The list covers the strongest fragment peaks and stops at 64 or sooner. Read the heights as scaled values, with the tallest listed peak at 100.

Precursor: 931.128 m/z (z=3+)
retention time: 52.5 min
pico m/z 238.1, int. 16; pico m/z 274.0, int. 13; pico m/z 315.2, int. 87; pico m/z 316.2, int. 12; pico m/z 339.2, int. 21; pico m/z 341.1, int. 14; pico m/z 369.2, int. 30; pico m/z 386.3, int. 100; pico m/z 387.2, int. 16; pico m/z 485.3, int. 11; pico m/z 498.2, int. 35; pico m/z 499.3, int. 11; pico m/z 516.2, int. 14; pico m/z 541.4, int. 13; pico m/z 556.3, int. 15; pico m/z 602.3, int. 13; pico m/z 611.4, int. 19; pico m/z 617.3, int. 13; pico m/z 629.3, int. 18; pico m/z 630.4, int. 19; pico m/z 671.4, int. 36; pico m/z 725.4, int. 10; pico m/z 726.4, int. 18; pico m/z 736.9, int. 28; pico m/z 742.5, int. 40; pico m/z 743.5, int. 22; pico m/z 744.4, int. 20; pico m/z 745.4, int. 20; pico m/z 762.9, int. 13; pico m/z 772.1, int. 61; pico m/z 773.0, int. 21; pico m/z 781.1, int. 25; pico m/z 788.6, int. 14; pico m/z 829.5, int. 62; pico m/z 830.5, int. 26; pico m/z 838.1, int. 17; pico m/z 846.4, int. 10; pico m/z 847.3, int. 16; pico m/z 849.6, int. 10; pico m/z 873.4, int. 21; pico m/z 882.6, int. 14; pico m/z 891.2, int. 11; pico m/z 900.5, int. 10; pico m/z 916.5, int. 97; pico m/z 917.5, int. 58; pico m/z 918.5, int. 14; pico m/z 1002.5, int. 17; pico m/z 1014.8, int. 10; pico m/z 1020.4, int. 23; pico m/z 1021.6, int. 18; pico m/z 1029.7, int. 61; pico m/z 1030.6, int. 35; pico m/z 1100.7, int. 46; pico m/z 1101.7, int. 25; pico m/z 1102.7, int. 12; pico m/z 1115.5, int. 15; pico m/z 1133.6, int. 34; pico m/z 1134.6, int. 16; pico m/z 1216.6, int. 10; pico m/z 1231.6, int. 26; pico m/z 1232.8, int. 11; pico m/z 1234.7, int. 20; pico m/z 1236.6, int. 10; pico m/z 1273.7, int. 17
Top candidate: ESGLELDEFLTGPTAMAISSADAVAPAK (prob. 0.99)
Chemical formula: C121H195N29O44S; Theoretical neutral mass: 2790.3633 Da; Bonds covered: 18 of 27; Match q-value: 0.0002; Protein: Large ribosomal subunit protein uL10 (rplJ, B8I5N0); Observed mass: 2790.362 Da; Residues the ladder does not order: E1-G3, L4-E5, D7-E8, G12-A15, P26-K28
Peak labels:
315.2,y_3
386.3,y_4
485.3,y_5
556.3,y_6
671.4,y_7
742.5,y_8
829.5,y_9
916.5,y_10
1029.7,y_11
1100.7,y_12
1231.6,y_13
274.0,b_3
516.2,b_5
629.3,b_6
873.4,b_8
1020.4,b_9
1133.6,b_10
1234.7,b_11
781.1,b_15^2
846.4,b_16^2
498.2,b_5-H2O
611.4,b_6-H2O
726.4,b_7-H2O
1002.5,b_9-H2O
1115.5,b_10-H2O
1216.6,b_11-H2O
1273.7,b_12-H2O
772.1,b_15-H2O^2
369.2,b_4-H2O or y_4-NH3
499.3,b_5-H2O+i
743.5,y_8+i
830.5,y_9+i
917.5,y_10+i
1030.6,y_11+i
1101.7,y_12+i
1134.6,b_10+i
1232.8,y_13+i

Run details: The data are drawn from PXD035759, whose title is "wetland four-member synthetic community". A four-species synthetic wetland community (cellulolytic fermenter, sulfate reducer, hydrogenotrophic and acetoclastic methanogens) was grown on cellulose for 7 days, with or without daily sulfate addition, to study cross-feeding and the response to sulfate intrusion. Sample details: organism: Ruminiclostridium cellulolyticum + Desulfovibrio vulgaris + Methanospirillum hungatei + Methanosaeta concilii; strain: H10 + Hildenborough + JF-1 + GP6; material: cells (quad-culture cell pellet); medium: modified VM medium with 10 g/L cellulose. The enzyme used for digestion was trypsin. Peptides were fragmented with HCD and the spectra were recorded on LTQ Orbitrap Elite. Fragments were measured at unit resolution, so match them within 0.5 m/z.